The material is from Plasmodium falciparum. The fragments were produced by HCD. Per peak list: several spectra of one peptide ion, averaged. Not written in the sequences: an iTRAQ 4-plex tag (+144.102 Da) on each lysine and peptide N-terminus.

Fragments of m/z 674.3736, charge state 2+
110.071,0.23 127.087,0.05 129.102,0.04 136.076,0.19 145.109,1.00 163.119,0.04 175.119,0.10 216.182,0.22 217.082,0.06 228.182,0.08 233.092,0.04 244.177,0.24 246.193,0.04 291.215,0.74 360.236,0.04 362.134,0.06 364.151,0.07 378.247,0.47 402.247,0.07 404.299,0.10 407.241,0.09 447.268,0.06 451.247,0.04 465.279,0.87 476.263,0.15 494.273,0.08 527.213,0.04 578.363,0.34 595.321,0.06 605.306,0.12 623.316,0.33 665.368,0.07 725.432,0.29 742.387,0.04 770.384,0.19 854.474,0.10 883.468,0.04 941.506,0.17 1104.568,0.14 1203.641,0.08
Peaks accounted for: imm. Y (136.076) | cleaved tag (145.109) | a1 (216.182) | SE internal (217.082) | b1 (244.177) | y1 (291.215) | y2-H2O (360.236) | SEF internal (364.151) | y2 (378.247) | b2 (407.241) | y3-H2O (447.268) | y3 (465.279) | b3-H2O (476.263) | b3 (494.273) | YSEF internal (527.213) | y4 (578.363) | a4 (595.321) | b4-H2O (605.306) | b4 (623.316) | precursor-H2O^2 (665.368) | y5 (725.432) | a5 (742.387) | b5 (770.384) | y6 (854.474) | b6 (883.468) | y7 (941.506) | y8 (1104.568)
Possible peptides:
- VYSEFISSK - 99%
Mods: only the fixed ones | Calculated monoisotopic mass: 1346.7326 Da | Backbone bonds with an ion: 8 of 8